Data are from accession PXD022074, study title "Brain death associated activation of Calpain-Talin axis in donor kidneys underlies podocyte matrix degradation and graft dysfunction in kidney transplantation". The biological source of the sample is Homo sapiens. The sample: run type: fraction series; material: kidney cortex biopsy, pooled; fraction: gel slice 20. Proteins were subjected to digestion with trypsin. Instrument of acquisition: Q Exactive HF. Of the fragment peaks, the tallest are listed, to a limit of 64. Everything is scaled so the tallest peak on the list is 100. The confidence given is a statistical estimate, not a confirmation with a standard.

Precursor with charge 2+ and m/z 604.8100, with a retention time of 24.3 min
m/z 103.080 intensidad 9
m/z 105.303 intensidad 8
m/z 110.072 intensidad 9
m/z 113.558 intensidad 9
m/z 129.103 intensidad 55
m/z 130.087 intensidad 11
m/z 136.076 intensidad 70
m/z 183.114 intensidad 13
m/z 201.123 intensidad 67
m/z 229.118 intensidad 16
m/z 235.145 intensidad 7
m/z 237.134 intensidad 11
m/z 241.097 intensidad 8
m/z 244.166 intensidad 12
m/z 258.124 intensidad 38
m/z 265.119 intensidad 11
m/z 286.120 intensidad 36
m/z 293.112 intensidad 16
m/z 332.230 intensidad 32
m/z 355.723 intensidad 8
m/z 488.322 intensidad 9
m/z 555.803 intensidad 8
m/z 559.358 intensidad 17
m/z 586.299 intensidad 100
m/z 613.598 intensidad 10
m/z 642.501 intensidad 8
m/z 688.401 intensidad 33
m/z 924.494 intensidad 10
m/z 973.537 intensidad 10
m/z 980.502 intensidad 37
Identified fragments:
* 332.230 = y3 +KGK
* 488.322 = y5 +GV
* 559.358 = y6 +A
* 688.401 = y7 +E
* 980.502 = y9 +YE
* 229.118 = b2 +EV
* 129.103 = y1-H2O
* 130.087 = y1-NH3
* 201.123 = a2
* 265.119 = internal YE-CO
* 293.112 = internal YE
* 136.076 = imm. Y
Matches:
1. EVYEEAGVKGK: 99%
Modifications: none
Formula: C53H85N13O19
Mass error: -2.5 ppm
Neutral mass: 1207.605 Da